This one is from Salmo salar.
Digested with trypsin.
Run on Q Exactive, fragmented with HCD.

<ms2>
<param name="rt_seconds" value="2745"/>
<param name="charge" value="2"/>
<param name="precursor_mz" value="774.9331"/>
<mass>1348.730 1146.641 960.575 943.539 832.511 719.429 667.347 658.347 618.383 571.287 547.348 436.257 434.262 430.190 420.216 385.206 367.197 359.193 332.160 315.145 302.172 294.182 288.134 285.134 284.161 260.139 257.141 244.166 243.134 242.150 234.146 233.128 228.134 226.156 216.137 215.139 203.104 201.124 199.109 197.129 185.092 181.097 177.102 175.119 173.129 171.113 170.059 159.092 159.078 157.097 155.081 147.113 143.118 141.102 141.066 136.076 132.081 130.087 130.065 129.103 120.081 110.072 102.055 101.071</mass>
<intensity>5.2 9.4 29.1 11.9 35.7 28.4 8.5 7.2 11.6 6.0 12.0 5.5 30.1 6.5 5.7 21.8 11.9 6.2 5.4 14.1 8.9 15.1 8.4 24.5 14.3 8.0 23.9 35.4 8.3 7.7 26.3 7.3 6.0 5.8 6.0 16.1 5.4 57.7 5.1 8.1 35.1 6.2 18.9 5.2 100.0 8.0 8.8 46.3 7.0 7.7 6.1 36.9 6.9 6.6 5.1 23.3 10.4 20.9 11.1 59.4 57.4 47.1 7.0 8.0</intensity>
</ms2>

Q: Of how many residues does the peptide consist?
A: Peptide length = 14 residues.

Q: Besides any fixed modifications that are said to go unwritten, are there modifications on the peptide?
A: No, there is none to report.

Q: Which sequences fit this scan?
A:
- SITTWQITAISLSK, 99%

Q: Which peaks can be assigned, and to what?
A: 147.113: y1 | 234.146: y2 | 434.262: y4 | 547.348: y5 | 618.383: y6 | 719.429: y7 | 832.511: y8 | 960.575: y9 | 1146.641: y10 | 1348.730: y12 | 201.124: b2 | 302.172: b3 | 129.103: y1-H2O | 130.087: y1-NH3 | 216.137: y2-H2O | 943.539: y9-NH3 | 284.161: b3-H2O | 385.206: b4-H2O | 571.287: b5-H2O | 173.129: a2 | 185.092: int TT-H2O | 197.129: int IT-H2O | 203.104: int TT | 215.139: int IT | 242.150: int QI | 260.139: int TW-CO | 288.134: int TW | 315.145: int WQ | 101.071: imm Q | 159.092: imm W

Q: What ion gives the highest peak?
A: m/z 173.129 is due to a2, that is, the first 2 residues (SI), charge 1+, minus CO.

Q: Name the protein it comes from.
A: Complement C3 (LOC106595495, A0A1S3QRL5), residues 803 to 816; the same sequence is also encoded elsewhere (other genes: 3).

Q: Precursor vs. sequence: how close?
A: The m/z calculates to 774.9352, so the error is -2.7 ppm.

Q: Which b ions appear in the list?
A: b2 and b3.